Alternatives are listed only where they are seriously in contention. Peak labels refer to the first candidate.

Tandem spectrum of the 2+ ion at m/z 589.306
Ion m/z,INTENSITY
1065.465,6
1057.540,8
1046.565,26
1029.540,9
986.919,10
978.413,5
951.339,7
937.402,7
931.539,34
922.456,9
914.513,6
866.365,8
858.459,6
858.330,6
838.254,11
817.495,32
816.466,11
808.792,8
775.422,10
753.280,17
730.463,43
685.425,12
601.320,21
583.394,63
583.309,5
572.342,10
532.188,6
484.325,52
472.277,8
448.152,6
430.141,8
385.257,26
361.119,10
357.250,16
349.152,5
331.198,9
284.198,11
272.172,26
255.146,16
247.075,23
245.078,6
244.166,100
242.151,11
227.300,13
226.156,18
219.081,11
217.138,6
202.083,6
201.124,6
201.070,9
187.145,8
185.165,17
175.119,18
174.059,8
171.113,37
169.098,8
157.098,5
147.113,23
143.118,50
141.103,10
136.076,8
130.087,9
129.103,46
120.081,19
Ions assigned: 175.119 (y1 +R), 272.172 (y2 +P), 385.257 (y3 +L), 484.325 (y4 +V), 583.394 (y5 +V), 730.463 (y6 +F), 817.495 (y7 +S), 931.539 (y8 +N), 1046.565 (y9 +D), 247.075 (b2 +MD), 361.119 (b3 +N), 448.152 (b4 +S), 255.146 (y2-NH3), 914.513 (y8-NH3), 1029.540 (y9-NH3), 430.141 (b4-H2O), 219.081 (a2), 202.083 (internal NS), 349.152 (internal NSF), 120.081 (imm. F)
Peptide: MDNSFVVLPR
Estimated confidence: 0.99
Mods: none
Molecular formula: C52H84N14O15S
Calculated mass: 1176.5961 Da
Matched intensity: 41%
Observed mass: 1176.597 Da
Order taken from the database: none

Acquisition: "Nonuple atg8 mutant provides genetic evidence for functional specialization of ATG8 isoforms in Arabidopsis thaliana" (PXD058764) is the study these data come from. Organism(s): Arabidopsis thaliana. Proteins were digested with trypsin. Acquisition details: instrument Orbitrap Exploris 480, fragmentation HCD.